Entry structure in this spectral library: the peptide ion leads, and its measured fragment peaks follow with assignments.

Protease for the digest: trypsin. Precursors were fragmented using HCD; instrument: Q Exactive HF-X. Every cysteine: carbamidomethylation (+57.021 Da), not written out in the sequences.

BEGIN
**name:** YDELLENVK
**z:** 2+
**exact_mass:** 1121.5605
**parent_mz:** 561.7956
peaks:
Mz 136.078 Int 999 Y immonium
Mz 279.102 Int 376 b2
Mz 602.360 Int 315 y5
Mz 251.106 Int 307 a2
Mz 844.489 Int 241 y7
Mz 959.517 Int 232 y8
Mz 489.274 Int 192 y4
Mz 715.446 Int 190 y6
Mz 233.096 Int 177
Mz 408.146 Int 171 b3
Mz 360.229 Int 123 y3
Mz 245.080 Int 84 int. DE
Mz 357.181 Int 73 int. LEN
Mz 358.165 Int 71 int. DEL
Mz 471.260 Int 70 y4-H2O
Mz 147.115 Int 63 y1
Mz 243.138 Int 61 int. EL
Mz 826.478 Int 56 y7-H2O
Mz 207.116 Int 54
Mz 119.051 Int 50
Mz 246.185 Int 43 y2
Mz 475.224 Int 35
Mz 343.204 Int 34 y3-NH3
Mz 456.253 Int 34 int. LENV
Mz 129.104 Int 33 y1-H2O
Mz 120.083 Int 31
Mz 215.142 Int 31 int. EL-CO
Mz 130.088 Int 31 y1-NH3
Mz 521.228 Int 29 b4
Mz 197.132 Int 27
Mz 102.057 Int 27 E immonium
Mz 244.097 Int 27 int. EN
Mz 276.139 Int 26
Mz 428.253 Int 21
Mz 186.126 Int 21 int. NV-CO
Mz 717.382 Int 21
Mz 338.212 Int 20 int. ELL-H2O
Mz 390.135 Int 20 b3-H2O
Mz 380.152 Int 20 a3
Mz 569.338 Int 19
Mz 698.393 Int 19
Mz 356.224 Int 18 int. ELL
Mz 454.237 Int 18
Mz 165.105 Int 17
Mz 470.270 Int 15 int. LLEN
Mz 600.301 Int 15
Mz 599.314 Int 14
Mz 300.953 Int 14
Mz 214.122 Int 14 int. NV
Mz 206.084 Int 14
Mz 942.501 Int 13
Mz 848.433 Int 13
Mz 476.215 Int 13
Mz 147.046 Int 12
Mz 941.511 Int 12 y8-H2O
Mz 343.164 Int 12 int. ENV
Mz 813.412 Int 11
Mz 262.076 Int 11
Mz 363.125 Int 11
Mz 217.086 Int 11 int. DE-CO
Mz 541.342 Int 11
Mz 217.253 Int 11
Mz 714.346 Int 11
Mz 681.368 Int 11
Mz 493.238 Int 11 a4
Mz 261.092 Int 10 b2-H2O
END
Match confidence: 0.99

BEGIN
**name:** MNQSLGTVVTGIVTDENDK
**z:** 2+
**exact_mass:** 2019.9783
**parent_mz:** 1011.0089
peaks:
Mz 1190.606 Int 999 y11
Mz 1091.536 Int 881 y10
Mz 1447.747 Int 840 y14
Mz 721.310 Int 667 y6
Mz 820.379 Int 617 y7
Mz 990.487 Int 599 y9
Mz 374.154 Int 454 b3
Mz 1289.677 Int 402 y12
Mz 246.094 Int 372 b2
Mz 461.187 Int 346 b4
Mz 443.178 Int 293 b4-H2O
Mz 243.112 Int 284 int. NQ
Mz 101.073 Int 264 Q immonium
Mz 505.232 Int 257 y4
Mz 620.260 Int 256 y5
Mz 813.402 Int 228 b8-H2O
Mz 1390.723 Int 217 y13
Mz 556.263 Int 204 b5-H2O
Mz 104.055 Int 202 M immonium
Mz 1560.837 Int 195 y15
Mz 796.376 Int 180
Mz 1647.866 Int 175 y16
Mz 574.273 Int 174 b5
Mz 376.189 Int 167 y3
Mz 444.163 Int 154 b4-NH3
Mz 425.221 Int 146
Mz 714.334 Int 142 b7-H2O
Mz 958.523 Int 138
Mz 357.128 Int 133 b3-NH3
Mz 426.150 Int 131
Mz 1429.734 Int 130 y14-H2O
Mz 933.465 Int 125 y8
Mz 216.101 Int 124 int. QS
Mz 697.305 Int 118
Mz 715.321 Int 117 b7-NH3
Mz 539.238 Int 117
Mz 557.253 Int 116
Mz 546.278 Int 111 a5
Mz 297.131 Int 110
Mz 147.115 Int 107 y1
Mz 263.120 Int 107
Mz 831.417 Int 98 b8
Mz 312.133 Int 97 int. NQS-H2O
Mz 912.470 Int 91 b9-H2O
Mz 133.088 Int 84
Mz 428.201 Int 83
Mz 958.025 Int 81
Mz 528.265 Int 79
Mz 129.104 Int 79 y1-H2O
Mz 732.346 Int 79 b7
Mz 311.175 Int 78 int. QSL-H2O
Mz 631.297 Int 76 b6
Mz 198.090 Int 75 int. QS-H2O
Mz 440.257 Int 74
Mz 614.271 Int 73 b6-NH3
Mz 1002.508 Int 72
Mz 330.145 Int 70 int. NQS
Mz 452.222 Int 66
Mz 547.274 Int 66
Mz 529.253 Int 66
Mz 358.138 Int 65
Mz 993.500 Int 63
Mz 262.146 Int 62 y2
Mz 487.217 Int 60 y4-H2O
Mz 416.164 Int 60
Mz 229.068 Int 60 b2-NH3
Mz 930.486 Int 60 b9
Mz 551.293 Int 59
Mz 361.192 Int 58
Mz 795.391 Int 57
Mz 785.407 Int 57
Mz 314.157 Int 56
Mz 120.083 Int 55
Mz 879.466 Int 55 y17-H2O^2
Mz 201.126 Int 54 int. SL
Mz 463.244 Int 54
Mz 895.450 Int 53
Mz 540.234 Int 52
Mz 371.237 Int 52 int. LGTV
Mz 426.213 Int 50
Mz 258.148 Int 50 int. SLG
Mz 386.208 Int 49 int. QSLG
Mz 1070.540 Int 49 b11-H2O
Mz 613.285 Int 49 b6-H2O
Mz 408.194 Int 49
Mz 272.175 Int 46
Mz 778.362 Int 46
Mz 201.072 Int 46
Mz 588.344 Int 46
Mz 329.186 Int 46 int. QSL
Mz 130.088 Int 45 y1-NH3
Mz 340.131 Int 45
Mz 1013.519 Int 45 b10-H2O
Mz 682.365 Int 45
Mz 226.086 Int 45
Mz 427.140 Int 45
Mz 833.904 Int 45
Mz 511.236 Int 44
Mz 422.251 Int 44
Mz 443.232 Int 43 int. NQSL
END
Match confidence: 0.99